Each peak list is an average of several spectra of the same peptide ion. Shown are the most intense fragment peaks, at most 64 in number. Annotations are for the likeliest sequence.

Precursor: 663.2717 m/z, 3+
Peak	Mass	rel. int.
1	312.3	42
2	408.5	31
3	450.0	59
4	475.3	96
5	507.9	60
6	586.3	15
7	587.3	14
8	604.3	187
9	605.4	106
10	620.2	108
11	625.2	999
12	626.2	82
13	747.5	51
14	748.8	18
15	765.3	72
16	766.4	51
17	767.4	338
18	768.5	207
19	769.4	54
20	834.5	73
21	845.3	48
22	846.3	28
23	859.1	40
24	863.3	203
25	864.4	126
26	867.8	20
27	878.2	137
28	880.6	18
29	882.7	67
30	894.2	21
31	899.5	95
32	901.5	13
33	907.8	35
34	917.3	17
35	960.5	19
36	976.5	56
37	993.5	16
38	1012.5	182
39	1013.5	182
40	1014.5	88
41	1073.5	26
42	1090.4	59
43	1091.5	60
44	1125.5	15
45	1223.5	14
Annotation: y2 (312.3) | y3 (475.3) | y4 (604.3) | b5 (620.2) | b7-98 (765.3) | y5 (767.4) | y5 isotope (768.5) | b7-18 (845.3) | b7 (863.3) | b7 isotope (864.4) | y13^2 (882.7) | b8 (976.5) | y7 (1012.5) | b9 (1090.4) | y8 (1125.5)
Possible identities:
* HSLS(ph)DNEINMYEYHR [0.50]
* HS(ph)LSDNEINMYEYHR [0.50]
Localization is not certain.

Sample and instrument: The sample was obtained from Plasmodium falciparum. Method used for fragmentation: CID. Fragments were measured at unit resolution, so match them within 0.5 m/z.